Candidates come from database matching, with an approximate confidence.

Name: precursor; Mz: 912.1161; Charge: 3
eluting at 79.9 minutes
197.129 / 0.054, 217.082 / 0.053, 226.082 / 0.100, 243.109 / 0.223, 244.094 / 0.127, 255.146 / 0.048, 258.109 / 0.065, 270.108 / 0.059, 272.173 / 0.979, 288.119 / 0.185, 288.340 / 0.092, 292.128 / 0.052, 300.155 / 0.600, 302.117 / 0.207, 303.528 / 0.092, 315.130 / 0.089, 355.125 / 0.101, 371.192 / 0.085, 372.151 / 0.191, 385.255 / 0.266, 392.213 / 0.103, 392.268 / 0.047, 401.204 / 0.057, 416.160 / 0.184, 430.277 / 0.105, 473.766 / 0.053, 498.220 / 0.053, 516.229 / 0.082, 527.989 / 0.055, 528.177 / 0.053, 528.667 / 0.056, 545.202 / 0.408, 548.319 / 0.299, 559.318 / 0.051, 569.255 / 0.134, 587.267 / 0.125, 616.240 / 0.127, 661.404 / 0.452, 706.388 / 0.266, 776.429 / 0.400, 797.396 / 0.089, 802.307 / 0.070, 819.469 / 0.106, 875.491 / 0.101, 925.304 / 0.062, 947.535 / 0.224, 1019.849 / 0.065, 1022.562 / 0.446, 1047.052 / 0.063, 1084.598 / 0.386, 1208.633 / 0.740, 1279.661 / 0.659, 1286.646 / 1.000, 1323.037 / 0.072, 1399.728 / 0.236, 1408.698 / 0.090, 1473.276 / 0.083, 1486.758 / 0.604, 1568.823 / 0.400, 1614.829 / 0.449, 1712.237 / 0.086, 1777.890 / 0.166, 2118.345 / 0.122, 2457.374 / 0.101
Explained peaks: 1286.646: y11; 1486.758: y13; 300.155: b3; 1614.829: y15; 1084.598: y9; 706.388: y6; 1399.728: y12; 947.535: y8; 288.119: int ADT; 1777.890: y16; 569.255: b6-H2O; 587.267: b6; 819.469: y7; 430.277: y4; 371.192: b4; 258.109: int DAA; 270.108: int ADT-H2O; 401.204: int IADT; 292.128: int AYG; 559.318: y5
Candidates:
#1 DAIADTLDAAYGASISDHQIFEALAR, very high, 99%
PTMs: none; Precursor error: +0.7 ppm; Cleavages seen: 14 of 25; Measured neutral mass: 2733.326 Da

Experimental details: The sample analysed here came from Schistosoma mansoni. Experimental condition: material: esophageal fragment; time: adult, 45 days after mouse infection. Proteins were cut into peptides with trypsin.